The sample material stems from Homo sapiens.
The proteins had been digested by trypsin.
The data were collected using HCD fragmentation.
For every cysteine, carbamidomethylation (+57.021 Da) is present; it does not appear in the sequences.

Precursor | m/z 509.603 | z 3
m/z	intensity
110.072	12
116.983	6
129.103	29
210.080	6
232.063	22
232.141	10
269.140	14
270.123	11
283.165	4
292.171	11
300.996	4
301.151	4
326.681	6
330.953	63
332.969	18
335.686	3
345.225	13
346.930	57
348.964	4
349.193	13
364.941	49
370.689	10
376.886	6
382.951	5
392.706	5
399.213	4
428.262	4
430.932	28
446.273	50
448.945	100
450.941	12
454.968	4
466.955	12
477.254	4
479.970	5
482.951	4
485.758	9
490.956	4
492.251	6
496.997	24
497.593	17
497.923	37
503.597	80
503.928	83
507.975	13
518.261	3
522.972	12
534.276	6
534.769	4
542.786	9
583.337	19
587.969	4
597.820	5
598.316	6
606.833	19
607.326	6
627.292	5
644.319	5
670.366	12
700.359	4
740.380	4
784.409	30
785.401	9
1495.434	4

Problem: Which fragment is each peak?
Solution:
ion	m/z
y2+ +GR	232.141
y3+ +I	345.225
y4+ +T	446.273
y5+ +H	583.337
y5++	292.171
y6+ +S	670.366
y6++	335.686
y7+ +N	784.409
y7++	392.706
y9++ +SV	485.758
y10++ +N	542.786
y11++ +K	606.833
b5+	644.319
y4-H2O+	428.262
y5-H2O++	283.165
y6-H2O++	326.681
y11-H2O++	597.820
y11-NH3++	598.316
b5-NH3+	627.292
precursor-H2O+++	503.597
precursor-NH3+++	503.928
int NSV	301.151
Imm-H	110.072

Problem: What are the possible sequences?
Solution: QWKNSVNSHTIGR, 99%

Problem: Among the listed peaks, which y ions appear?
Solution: y2, y3, y4, y5, y6, y7, y9, y10 and y11.

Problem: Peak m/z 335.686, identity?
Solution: m/z 335.686 is due to y6++, that is, the last 6 residues (SHTIGR), charge 2+.

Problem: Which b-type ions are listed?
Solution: b5.

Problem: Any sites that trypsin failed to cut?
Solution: Yes, 1: after K3.